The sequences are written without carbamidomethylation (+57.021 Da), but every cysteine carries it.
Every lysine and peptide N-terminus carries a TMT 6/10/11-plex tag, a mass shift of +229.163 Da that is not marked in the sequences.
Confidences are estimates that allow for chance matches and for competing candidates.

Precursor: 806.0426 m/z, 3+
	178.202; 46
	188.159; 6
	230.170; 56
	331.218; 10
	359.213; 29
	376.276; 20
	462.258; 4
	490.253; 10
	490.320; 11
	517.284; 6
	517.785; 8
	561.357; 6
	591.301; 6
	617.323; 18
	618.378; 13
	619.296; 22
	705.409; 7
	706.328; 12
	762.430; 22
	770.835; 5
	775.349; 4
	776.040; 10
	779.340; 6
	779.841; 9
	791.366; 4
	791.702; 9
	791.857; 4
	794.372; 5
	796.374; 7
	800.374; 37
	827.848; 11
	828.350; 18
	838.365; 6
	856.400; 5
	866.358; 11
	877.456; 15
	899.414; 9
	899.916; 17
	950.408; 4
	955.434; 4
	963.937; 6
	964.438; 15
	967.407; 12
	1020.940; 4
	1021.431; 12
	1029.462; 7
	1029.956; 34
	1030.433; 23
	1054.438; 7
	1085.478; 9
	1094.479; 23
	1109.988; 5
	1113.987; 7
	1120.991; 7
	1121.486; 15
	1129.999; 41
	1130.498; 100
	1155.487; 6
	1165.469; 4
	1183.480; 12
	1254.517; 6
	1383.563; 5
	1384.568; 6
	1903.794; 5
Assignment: EMESCTSEAERDGSGANK
Estimated confidence: 99%
Mods: only the fixed ones
Chemical formula: C89[13C]8H160N26[15N]2O39S2
Mass error: +0.5 ppm
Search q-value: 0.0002
Source protein: Proline dehydrogenase 1, mitochondrial (Prodh, Q9WU79)
Location: 158-175
Measured neutral mass: 2415.106 Da
Order taken from the database: none
Fragment assignments:
m/z 376.276: y1
m/z 490.320: y2
m/z 561.357: y3
m/z 618.378: y4
m/z 705.409: y5
m/z 762.430: y6
m/z 877.456: y7
m/z 517.284: y8++
m/z 617.323: y10++
m/z 899.414: y15++
m/z 963.937: y16++
m/z 1029.462: y17++
m/z 359.213: b1
m/z 490.253: b2
m/z 619.296: b3
m/z 706.328: b4
m/z 866.358: b5
m/z 967.407: b6
m/z 1054.438: b7
m/z 1183.480: b8
m/z 1254.517: b9
m/z 1383.563: b10
m/z 827.848: b12++
m/z 1165.469: b8-H2O
m/z 331.218: a1
m/z 462.258: a2
m/z 591.301: a3
m/z 838.365: a5
m/z 1155.487: a8
m/z 800.374: p-NH3+++
m/z 230.170: intact tag
m/z 828.350: b12++ isotope
m/z 899.916: y15++ isotope
m/z 1384.568: b10 isotope

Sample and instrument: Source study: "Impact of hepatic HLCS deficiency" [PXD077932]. Source organism: Mus musculus. Conditions of this sample: run type: fraction series; material: liver; genotype: Hlcs floxed; time: 24 h fasted; tmt mix: eGFP-injected control and iCre-injected Hlcs liver knockout; fraction: 5. The peptides result from digestion with trypsin. Fragmentation: HCD; instrument: Orbitrap Fusion Lumos.